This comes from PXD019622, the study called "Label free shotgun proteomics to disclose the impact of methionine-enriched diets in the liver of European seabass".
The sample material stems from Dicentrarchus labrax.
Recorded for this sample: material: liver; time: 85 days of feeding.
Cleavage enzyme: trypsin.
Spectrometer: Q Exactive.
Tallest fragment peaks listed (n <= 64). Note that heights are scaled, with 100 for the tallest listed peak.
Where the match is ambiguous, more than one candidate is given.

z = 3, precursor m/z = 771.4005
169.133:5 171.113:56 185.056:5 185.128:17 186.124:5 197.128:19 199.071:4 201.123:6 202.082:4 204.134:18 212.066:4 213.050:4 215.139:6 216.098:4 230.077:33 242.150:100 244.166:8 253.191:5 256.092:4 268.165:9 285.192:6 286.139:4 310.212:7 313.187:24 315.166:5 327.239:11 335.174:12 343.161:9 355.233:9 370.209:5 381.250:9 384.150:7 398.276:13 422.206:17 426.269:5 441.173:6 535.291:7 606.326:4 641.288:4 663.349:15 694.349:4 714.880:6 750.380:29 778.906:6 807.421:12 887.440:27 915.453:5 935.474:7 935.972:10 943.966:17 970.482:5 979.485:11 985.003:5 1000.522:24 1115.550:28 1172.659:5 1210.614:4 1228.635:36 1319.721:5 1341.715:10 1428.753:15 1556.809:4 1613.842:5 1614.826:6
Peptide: GLALAGSEGGASILDLHSGALSMGK, near certain, 99%
Chemical formula: C98H166N28O34S; Calculated mass: 2311.1842 Da; Share of listed intensity explained: 73%; Bonds covered: 20 of 24; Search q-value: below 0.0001; Source protein: 2-oxoglutarate and iron dependent oxygenase domain containing 3 (ogfod3, E6ZGI8); Residues: 129-153; Neutral mass: 2311.180 Da; Residues whose order the peaks leave open: G1-L2, S7-E8, G10-A11, G24-K25
Labelled peaks:
169.133 5 ?
171.113 56 b2+
185.056 5 ?
185.128 17 internal-LA
186.124 5 y2-H2O+
197.128 19 ?
199.071 4 ?
201.123 6 internal-SI
202.082 4 ?
204.134 18 y2+
212.066 4 ?
213.050 4 ?
215.139 6 ?
216.098 4 internal-AGS
230.077 33 ?
242.150 100 b3+
244.166 8 ?
253.191 5 ?
256.092 4 ?
268.165 9 ?
285.192 6 ?
286.139 4 ?
310.212 7 ?
313.187 24 internal-ALAG
315.166 5 ?
327.239 11 a4+
335.174 12 y3+
343.161 9 ?
355.233 9 b4+
370.209 5 ?
381.250 9 ?
384.150 7 ?
398.276 13 a5+
422.206 17 y4+
426.269 5 b5+
441.173 6 ?
535.291 7 y5+
606.326 4 y6+
641.288 4 ?
663.349 15 y7+
694.349 4 ?
714.880 6 y14++
750.380 29 y8+
778.906 6 y16++
807.421 12 y17++
887.440 27 y9+
915.453 5 y19++
935.474 7 ?
935.972 10 ?
943.966 17 y20++
970.482 5 y21-H2O++
979.485 11 y21++
985.003 5 ?
1000.522 24 y10+
1115.550 28 y11+
1172.659 5 ?
1210.614 4 y12-H2O+
1228.635 36 y12+
1319.721 5 ?
1341.715 10 y13+
1428.753 15 y14+
1556.809 4 y16+
1613.842 5 y17+
1614.826 6 ?